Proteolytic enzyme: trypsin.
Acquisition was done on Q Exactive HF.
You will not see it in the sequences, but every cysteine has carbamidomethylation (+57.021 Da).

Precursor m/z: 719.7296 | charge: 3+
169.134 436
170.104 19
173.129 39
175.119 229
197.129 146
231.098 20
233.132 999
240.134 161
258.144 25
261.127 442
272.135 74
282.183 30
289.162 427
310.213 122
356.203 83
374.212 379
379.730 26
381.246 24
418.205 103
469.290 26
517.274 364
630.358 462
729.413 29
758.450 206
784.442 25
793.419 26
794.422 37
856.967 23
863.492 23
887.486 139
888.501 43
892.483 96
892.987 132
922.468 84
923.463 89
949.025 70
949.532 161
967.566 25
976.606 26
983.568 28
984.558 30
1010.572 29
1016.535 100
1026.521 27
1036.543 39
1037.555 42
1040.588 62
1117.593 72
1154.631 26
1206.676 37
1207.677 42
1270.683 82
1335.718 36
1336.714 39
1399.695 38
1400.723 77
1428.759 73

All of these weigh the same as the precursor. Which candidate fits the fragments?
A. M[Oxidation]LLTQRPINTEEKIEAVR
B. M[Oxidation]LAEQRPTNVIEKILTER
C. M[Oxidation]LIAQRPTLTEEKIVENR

Option C: M[Oxidation]LIAQRPTLTEEKIVENR.

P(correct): 0.99
Peaks accounted for: 175.119: y1+, 289.162: y2+, 418.205: y3+, 517.274: y4+, 630.358: y5+, 758.450: y6+, 379.730: y6++, 887.486: y7+, 1016.535: y8+, 1117.593: y9+, 1428.759: y12+, 856.967: y14++, 892.483: y15++, 949.025: y16++, 261.127: b2+, 374.212: b3+, 729.413: b6+, 1040.588: b9+, 1270.683: b11+, 272.135: y2-NH3+, 197.129: b2-CH4SO+, 310.213: b3-CH4SO+, 356.203: b3-H2O+, 233.132: a2+, 231.098: internal TE, 240.134: internal EK-H2O, 258.144: internal EK, 469.290: internal IAQR, 892.987: y15++ iso1